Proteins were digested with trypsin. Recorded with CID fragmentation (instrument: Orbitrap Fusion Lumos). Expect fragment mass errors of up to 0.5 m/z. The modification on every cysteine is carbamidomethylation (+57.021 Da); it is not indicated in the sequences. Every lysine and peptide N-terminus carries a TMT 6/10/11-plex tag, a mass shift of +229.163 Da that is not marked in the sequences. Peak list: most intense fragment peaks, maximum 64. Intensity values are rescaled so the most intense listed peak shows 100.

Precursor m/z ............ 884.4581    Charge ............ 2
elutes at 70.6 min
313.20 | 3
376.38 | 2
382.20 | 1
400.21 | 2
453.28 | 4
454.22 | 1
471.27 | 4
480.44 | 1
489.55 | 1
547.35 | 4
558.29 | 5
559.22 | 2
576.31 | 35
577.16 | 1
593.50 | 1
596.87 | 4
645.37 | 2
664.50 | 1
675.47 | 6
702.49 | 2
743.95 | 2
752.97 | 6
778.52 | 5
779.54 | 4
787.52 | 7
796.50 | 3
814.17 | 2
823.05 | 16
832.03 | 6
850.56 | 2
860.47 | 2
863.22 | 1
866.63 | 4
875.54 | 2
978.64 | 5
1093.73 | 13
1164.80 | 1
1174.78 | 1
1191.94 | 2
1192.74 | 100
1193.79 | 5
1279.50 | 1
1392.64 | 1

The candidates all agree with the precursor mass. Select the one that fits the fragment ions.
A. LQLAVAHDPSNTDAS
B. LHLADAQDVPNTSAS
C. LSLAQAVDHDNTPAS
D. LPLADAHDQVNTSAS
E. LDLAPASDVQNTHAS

Answer: B
Matches among the b and y ions: 4 for A, 18 for B, 5 for C, 6 for D and 2 for E.

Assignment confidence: 99%
Fragment ions: 1192.74 b9, 576.31 y6, 823.05 b14-H2O++, 1093.73 b8, 752.97 b12++, 675.47 y7, 832.03 b14++, 558.29 y6-H2O, 1193.79 b9 M+1, 978.64 b7, 779.54 b5, 547.35 b8++, 596.87 b9++, 796.50 b13++, 850.56 b6, 702.49 b11++, 577.16 y6 M+1, 664.50 b4, 593.50 b3